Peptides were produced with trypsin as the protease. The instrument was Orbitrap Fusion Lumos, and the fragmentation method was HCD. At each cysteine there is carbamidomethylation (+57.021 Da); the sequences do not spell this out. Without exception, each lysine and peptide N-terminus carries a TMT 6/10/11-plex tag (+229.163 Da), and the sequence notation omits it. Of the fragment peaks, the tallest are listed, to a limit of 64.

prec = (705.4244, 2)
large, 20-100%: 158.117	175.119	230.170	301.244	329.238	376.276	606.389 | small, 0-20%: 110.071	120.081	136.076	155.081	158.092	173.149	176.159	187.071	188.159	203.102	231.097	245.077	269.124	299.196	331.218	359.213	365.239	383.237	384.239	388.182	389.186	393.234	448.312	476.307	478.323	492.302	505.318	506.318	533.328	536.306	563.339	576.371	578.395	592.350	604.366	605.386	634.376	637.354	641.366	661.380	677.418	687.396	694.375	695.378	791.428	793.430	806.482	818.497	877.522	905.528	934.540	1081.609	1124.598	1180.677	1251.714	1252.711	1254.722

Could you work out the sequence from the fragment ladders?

In neutral form, the 2+ precursor at m/z 705.4244 has a mass of 1408.834 Da.

y-ion series, C-terminus onward, starting at 19.018 (water plus a proton):
y1 376.276: +357.258 = K(+229.16)
y2 505.318: +129.042 = E
y3 592.350: +87.032 = S
y5 806.482: +214.132 = a gap that may be L/I + T (this step gives no order)
y6 877.522: +71.040 = A
y7 934.540: +57.018 = G
y8 1081.609: +147.069 = F
How far from the last y ion to MH+? 328.23 = V with the terminal +229.16

b ladder from the N-terminus, baseline proton = 1.007:
b1 329.238: +328.231 = V with the terminal +229.16
b2 476.307: +147.069 = F
b3 533.328: +57.021 = G
b4 604.366: +71.038 = A
b6 818.497: +214.131 = a gap that may be L/I + T (this step gives no order)
b7 905.528: +87.031 = S
MH+ less water exceeds the last b ion by 486.30, corresponding to a gap that may be E + K(+229.16) (this step gives no order)

What the steps support is VFGA(214.131 Da)SEK; they leave the rest open.

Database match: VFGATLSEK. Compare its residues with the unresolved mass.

TL accounts for the 214.131 gap (calc. 214.132).
The whole peptide comes to 1408.833 Da, against 1408.834 measured.

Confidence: 99%
Fragment matches: {"y1": 376.28, "y2": 505.32, "y3": 592.35, "y5": 806.48, "y6": 877.52, "y7": 934.54, "y8": 1081.61, "b1": 329.24, "b2": 476.31, "b3": 533.33, "b4": 604.37, "b6": 818.50, "b7": 905.53, "b5-H2O": 687.40, "a1": 301.24, "a2": 448.31, "a4": 576.37, "immonium F": 120.08, "tag ion": 230.17}
Further peaks fit a co-eluting peptide: YLVVNADEGEPGTCK, charge 3, m/z 704.04; its peaks: b2 506.32, y2 536.31, b3 605.39, y3 637.35, y4 694.38, y5 791.43